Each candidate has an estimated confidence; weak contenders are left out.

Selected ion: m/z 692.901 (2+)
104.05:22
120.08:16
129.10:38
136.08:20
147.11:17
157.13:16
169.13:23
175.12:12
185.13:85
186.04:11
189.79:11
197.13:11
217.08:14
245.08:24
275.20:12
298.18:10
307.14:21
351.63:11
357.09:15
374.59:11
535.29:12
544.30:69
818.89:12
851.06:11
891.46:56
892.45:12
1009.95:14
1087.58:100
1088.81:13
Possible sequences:
1) IAIPVTQELIC[Carbamidomethyl]K (confidence 0.90)
Modifications: carbamidomethylation on C11; Theoretical neutral mass: 1383.7796 Da; Explained intensity: 66%; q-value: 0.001; Taxon: Mus musculus; Measured neutral mass: 1383.787 Da; Order taken from the database: I1-A2, P4-V5, T6-I10
Annotation:
mz,ion
129.10,y1-H2O
147.11,y1
157.13,a2
169.13,int(PV-CO)
185.13,b2
197.13,int(PV)
298.18,int(PVT)
307.14,y2
535.29,y9-H2O^2
544.30,y9^2
891.46,y7
1087.58,y9

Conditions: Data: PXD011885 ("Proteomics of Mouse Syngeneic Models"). This sample is of Mus musculus origin. Sample details: strain: F9; tumor type: teratocarcinoma; extract: membrane-enriched fraction. The protease here was trypsin. Data were collected with HCD fragmentation on Q Exactive.